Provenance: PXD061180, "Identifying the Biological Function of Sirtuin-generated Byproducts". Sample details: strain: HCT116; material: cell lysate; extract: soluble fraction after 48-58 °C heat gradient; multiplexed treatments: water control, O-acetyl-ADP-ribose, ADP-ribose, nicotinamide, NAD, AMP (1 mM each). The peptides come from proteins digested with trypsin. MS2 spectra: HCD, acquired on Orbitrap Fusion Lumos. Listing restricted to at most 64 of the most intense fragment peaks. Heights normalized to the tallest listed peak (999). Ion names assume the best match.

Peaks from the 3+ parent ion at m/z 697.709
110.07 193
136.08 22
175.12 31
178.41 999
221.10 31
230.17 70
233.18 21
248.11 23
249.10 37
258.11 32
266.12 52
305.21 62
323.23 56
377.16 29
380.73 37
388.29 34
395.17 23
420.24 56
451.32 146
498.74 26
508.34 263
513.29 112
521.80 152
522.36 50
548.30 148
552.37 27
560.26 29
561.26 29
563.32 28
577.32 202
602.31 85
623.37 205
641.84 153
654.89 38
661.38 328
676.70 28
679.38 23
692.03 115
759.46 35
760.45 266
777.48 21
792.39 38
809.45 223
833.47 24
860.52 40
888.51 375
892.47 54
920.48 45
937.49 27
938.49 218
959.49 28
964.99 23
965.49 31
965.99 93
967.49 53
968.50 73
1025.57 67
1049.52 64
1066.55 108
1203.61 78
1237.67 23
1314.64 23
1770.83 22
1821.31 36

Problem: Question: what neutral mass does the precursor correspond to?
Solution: 2090.105 Da, from (m/z − 1.00728) × 3.

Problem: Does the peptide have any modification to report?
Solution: Yes, report a TMTpro tag on the N-terminus and a TMTpro tag on K13.

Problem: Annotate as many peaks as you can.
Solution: Imm-H (110.07), internal-QE (258.11), internal-QH (266.12), whole tag (305.21), internal-HQE-H2O (377.16), internal-HQE (395.17), b1 (420.24), y1 (451.32), y2 (508.34), b7 2+ (513.29), b3 (548.30), b8 2+ (577.32), y7 2+ (602.31), y3 (623.37), b9 2+ (641.84), b4 (661.38), parent-NH3 3+ (692.03), b5 (760.45), b11 2+ (792.39), y4 (809.45), a6 (860.52), b6 (888.51), y5-H2O (920.48), y5 (938.49), b7 (1025.57), y6-NH3 (1049.52), y6 (1066.55), y7 (1203.61), y8-NH3 (1314.64)

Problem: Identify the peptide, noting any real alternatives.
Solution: [TMTpro]-DGALVQHQEWDGK[TMTpro]
Match confidence: confident, 99%
Alternative assignments: -

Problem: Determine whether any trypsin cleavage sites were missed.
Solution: No.